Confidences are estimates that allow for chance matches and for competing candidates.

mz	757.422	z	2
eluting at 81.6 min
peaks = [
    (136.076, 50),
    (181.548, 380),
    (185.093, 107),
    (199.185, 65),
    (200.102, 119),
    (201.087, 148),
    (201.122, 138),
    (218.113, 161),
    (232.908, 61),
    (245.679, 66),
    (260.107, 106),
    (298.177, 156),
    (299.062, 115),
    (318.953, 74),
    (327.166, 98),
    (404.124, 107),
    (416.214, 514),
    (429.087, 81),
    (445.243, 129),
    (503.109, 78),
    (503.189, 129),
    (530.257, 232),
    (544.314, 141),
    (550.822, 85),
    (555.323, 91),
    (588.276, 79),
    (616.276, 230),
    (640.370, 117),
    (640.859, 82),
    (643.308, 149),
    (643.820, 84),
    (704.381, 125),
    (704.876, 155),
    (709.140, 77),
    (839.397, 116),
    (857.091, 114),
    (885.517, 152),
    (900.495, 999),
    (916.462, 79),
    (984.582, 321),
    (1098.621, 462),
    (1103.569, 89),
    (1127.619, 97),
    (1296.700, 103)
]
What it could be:
1. SPLFVGK[+57.0215]VVNPTQA (prob. 70%)
Measured neutral mass: 1512.829 Da
Assignments: 218.113 is y2+ | 416.214 is y4+ | 530.257 is y5+ | 185.093 is b2+ | 298.177 is b3+ | 445.243 is b4+ | 544.314 is b5+ | 885.517 is b8+ | 984.582 is b9+ | 1098.621 is b10+ | 200.102 is y2-H2O+ | 201.087 is y2-NH3+ | 704.381 is b13-NH3++ | 327.166 is int PTQ

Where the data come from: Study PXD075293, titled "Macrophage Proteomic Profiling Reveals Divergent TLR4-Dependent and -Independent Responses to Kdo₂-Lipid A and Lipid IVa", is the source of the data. The sample derives from Mus musculus. Conditions of this sample: strain: immortalized bone-marrow-derived macrophages (iBMDM); material: cells; genotype: AOAH knockout; treatment: Pam3CSK4 priming then transfected Kdo2-lipid A (double stimulation); time: 6 h priming then 24 h transfection. The protein sample was treated with trypsin for digestion. The fragmentation method was HCD, and the measurements were made on LTQ Orbitrap Elite.